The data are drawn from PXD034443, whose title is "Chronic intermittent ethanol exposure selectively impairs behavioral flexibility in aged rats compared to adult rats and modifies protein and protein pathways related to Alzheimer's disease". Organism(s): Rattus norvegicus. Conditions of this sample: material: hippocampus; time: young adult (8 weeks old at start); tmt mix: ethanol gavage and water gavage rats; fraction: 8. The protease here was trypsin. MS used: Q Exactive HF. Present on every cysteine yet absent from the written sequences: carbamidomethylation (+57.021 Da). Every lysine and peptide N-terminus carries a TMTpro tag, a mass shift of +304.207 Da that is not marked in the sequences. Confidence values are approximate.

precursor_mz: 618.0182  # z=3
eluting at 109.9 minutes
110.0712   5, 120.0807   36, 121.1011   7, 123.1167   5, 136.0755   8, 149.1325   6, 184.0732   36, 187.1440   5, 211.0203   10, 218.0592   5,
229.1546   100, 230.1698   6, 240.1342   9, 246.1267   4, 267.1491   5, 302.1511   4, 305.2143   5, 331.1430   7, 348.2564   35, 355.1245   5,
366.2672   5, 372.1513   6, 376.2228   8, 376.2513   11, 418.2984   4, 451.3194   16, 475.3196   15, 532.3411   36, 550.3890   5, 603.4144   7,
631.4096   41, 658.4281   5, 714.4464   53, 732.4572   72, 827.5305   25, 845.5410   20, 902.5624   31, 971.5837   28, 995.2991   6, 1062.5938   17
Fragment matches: y2 +PL = 229.1546 | y3 +F = 376.2228 | b1 +A = 376.2513 | b2 +V = 475.3196 | b3 +G = 532.3411 | b4 +V = 631.4096 | b5 +T = 732.4572 | b6 +I = 845.5410 | b7 +G = 902.5624 | b8 +C = 1062.5938 | b5-H2O = 714.4464 | b6-H2O = 827.5305 | a1 = 348.2564 | a4 = 603.4144 | int. GC = 218.0592 | int. LGM = 302.1511 | int. IGC = 331.1430 | Imm-F = 120.0807 | intact tag = 305.2143
Proposed sequence: AVGVTIGCILGMFPL
Estimated probability: 99%
Elemental formula: C79[13C]7H143N17[15N]2O21S2 | Theoretical neutral mass: 1851.0323 Da | Share of listed intensity explained: 74% | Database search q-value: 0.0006 | Protein match: RGD1563224 protein (Tmem65, A1L1L9) | Protein positions: 231-245 | Species: Rattus norvegicus | Cleavage: one end was not made by the enzyme | Residues the ladder does not order: I9-M12, P14-L15